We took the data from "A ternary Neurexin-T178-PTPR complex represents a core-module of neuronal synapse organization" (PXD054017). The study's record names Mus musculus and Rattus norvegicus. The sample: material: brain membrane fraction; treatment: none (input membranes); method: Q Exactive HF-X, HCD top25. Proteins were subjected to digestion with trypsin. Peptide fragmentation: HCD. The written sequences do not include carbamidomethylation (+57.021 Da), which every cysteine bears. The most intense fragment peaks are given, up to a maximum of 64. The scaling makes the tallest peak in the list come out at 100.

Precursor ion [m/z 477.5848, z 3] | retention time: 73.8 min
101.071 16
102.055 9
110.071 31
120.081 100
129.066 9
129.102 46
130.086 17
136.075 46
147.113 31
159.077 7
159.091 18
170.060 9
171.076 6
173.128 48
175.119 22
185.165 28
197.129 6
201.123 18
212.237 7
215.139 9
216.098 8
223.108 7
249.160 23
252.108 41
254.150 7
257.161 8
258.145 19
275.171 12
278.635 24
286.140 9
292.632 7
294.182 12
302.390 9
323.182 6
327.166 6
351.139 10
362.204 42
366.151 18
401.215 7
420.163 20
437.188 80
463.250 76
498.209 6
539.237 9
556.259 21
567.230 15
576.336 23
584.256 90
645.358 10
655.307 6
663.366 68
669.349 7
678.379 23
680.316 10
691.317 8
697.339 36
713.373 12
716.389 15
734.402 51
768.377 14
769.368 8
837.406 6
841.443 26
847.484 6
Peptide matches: {"NHNAFLASLTSQK": "very strong, 99%"}
Mods: none; Theoretical neutral mass: 1429.7314 Da; Precursor error: +0.8 ppm; Intensity explained: 75%; Backbone bonds with an ion: 11 of 12
Peak assignments:
101.071 16 Q immonium
102.055 9 ?
110.071 31 H immonium
120.081 100 F immonium
129.066 9 ?
129.102 46 y1-18
130.086 17 y1-17
136.075 46 ?
147.113 31 y1
159.077 7 internal AS
159.091 18 ?
170.060 9 ?
171.076 6 ?
173.128 48 internal SL-28
175.119 22 ?
185.165 28 ?
197.129 6 internal LT-18
201.123 18 internal SL
212.237 7 ?
215.139 9 internal LT
216.098 8 internal SQ
223.108 7 ?
249.160 23 ?
252.108 41 b2
254.150 7 ?
257.161 8 y2-18
258.145 19 y2-17
275.171 12 y2
278.635 24 ?
286.140 9 ?
292.632 7 b5^2
294.182 12 ?
302.390 9 ?
323.182 6 y6-18^2
327.166 6 ?
351.139 10 ?
362.204 42 y3
366.151 18 b3
401.215 7 ?
420.163 20 b4-17
437.188 80 b4
463.250 76 y4
498.209 6 ?
539.237 9 ?
556.259 21 a5
567.230 15 b5-17
576.336 23 y5
584.256 90 b5
645.358 10 y6-18
655.307 6 ?
663.366 68 y6
669.349 7 a6
678.379 23 ?
680.316 10 b6-17
691.317 8 ?
697.339 36 b6
713.373 12 ?
716.389 15 y7-18
734.402 51 y7
768.377 14 b7
769.368 8 b7 iso1
837.406 6 b8-18
841.443 26 ?
847.484 6 y8